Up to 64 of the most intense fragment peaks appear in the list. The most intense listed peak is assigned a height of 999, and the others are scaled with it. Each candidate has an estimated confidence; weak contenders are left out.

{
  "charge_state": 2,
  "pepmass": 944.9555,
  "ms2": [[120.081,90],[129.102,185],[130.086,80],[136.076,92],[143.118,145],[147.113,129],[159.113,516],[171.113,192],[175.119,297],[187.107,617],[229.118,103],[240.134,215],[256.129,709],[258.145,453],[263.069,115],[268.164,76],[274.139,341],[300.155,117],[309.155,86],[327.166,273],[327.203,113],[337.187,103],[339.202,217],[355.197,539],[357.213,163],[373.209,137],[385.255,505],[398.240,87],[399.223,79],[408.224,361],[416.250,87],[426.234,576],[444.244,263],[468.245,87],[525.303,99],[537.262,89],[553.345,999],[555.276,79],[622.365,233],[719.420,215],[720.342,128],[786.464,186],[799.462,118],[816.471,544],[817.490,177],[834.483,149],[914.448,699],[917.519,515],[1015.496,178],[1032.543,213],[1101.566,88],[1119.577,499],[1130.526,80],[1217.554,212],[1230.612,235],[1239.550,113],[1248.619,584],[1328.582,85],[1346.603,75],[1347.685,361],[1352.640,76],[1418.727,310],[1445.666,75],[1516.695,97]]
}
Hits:
1. SVSVAVESDTPPS[Phospho]PAPLR [very high]
Elemental formula: C78H130N21O31P
Theoretical neutral mass: 1887.8979 Da
Share of listed intensity explained: 78%
Backbone bonds with an ion: 13 of 17
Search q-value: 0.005
Residues the ladder does not order: S1-V2, P14-A15, P16-L17
Peaks accounted for:
143.12,int. VA-CO
159.11,a2
171.11,int. VA
175.12,y1
187.11,b2
229.12,int. VE
240.13,int. SVA-H2O
256.13,b3-H2O
258.15,int. SVA
274.14,b3
300.16,int. AVE
355.20,b4-H2O
357.21,int. VSVA
373.21,b4
385.26,y3
399.22,int. VAVE
416.25,a5
426.23,b5-H2O
444.24,b5
525.30,b6-H2O
553.35,y5
622.37,y6-H3PO4
719.42,y7-H3PO4
720.34,y6
816.47,y8-H3PO4
914.45,y8
917.52,y9-H3PO4
1015.50,y9
1032.54,y10-H3PO4
1119.58,y11-H3PO4
1130.53,y10
1217.55,y11
1248.62,y12-H3PO4
1328.58,y12-H2O
1346.60,y12
1347.69,y13-H3PO4
1418.73,y14-H3PO4
1445.67,y13
1516.70,y14

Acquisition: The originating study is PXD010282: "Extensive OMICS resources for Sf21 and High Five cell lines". Species in the dataset: Spodoptera frugiperda and Trichoplusia ni. Experimental condition: strain: Sf21; material: cells; extract: tryptic peptides, high pH reversed-phase prefractionated; method: MaxQuant Andromeda peak list, HCD FTMS. Peptides were produced with trypsin as the protease. Fragment m/z values are singly charged equivalents where a charge could be assigned, and as recorded otherwise.